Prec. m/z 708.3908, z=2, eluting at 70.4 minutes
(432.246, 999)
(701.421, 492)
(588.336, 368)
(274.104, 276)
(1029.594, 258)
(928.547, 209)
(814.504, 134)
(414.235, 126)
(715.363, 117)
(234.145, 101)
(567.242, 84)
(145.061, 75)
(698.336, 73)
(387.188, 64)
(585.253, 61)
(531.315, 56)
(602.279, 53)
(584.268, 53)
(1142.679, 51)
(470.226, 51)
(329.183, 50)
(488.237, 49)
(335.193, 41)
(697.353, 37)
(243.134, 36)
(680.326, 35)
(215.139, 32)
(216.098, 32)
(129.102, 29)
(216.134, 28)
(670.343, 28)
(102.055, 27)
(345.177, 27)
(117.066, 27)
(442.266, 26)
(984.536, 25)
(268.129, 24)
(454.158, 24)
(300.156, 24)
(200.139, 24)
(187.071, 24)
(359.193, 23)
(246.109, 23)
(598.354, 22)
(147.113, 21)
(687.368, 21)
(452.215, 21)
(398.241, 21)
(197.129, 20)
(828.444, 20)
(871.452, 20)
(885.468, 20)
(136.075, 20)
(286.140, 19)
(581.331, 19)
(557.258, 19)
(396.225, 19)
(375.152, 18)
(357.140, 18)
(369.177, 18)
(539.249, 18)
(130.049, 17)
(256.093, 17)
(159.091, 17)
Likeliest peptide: SGELTNIIGVPTSK (confidence 0.99)
Molecular formula: C61H106N16O22
Neutral mass: 1414.767 Da
Order not fixed by the main ion series: S1-G2
Annotated peaks: imm E 102.055; a2 117.066; y1-H2O 129.102; b2 145.061; y1 147.113; internal-GE 187.071; internal-VP 197.129; internal-LT 215.139; internal-TN 216.098; y2-H2O 216.134; y2 234.145; internal-EL 243.134; a3 246.109; b3-H2O 256.093; internal-PTS-H2O 268.129; b3 274.104; internal-PTS 286.140; internal-GEL 300.156; internal-LTN 329.183; y3 335.193; a4 359.193; b4-H2O 369.177; b4 387.188; internal-NIIG 398.241; y4-H2O 414.235; y4 432.246; internal-LTNI 442.266; b5-H2O 470.226; b5 488.237; y5 531.315; b6-H2O 584.268; b6-NH3 585.253; y6 588.336; b6 602.279; a7 687.368; b7-H2O 697.353; b7-NH3 698.336; y7 701.421; b7 715.363; y8 814.504; b8 828.444; b9 885.468; y9 928.547; b10 984.536; y10 1029.594; y11 1142.679

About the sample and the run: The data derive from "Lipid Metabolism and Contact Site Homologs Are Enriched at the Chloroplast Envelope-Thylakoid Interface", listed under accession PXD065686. Sample: Lathyrus oleraceus. Pea chloroplasts were lysed, and membranes were separated on discontinuous then continuous sucrose gradients. Fractions were TCA-precipitated, gel-loaded and digested in-gel with trypsin. Peptides were run by nano-LC-MS/MS on a CSH C18 column with an Orbitrap Eclipse and searched with Mascot. Experimental condition: material: chloroplast membrane fraction; extract: sucrose gradient membrane fraction, in-gel tryptic digest. The peptides result from digestion with trypsin. MS instrument: Orbitrap Eclipse.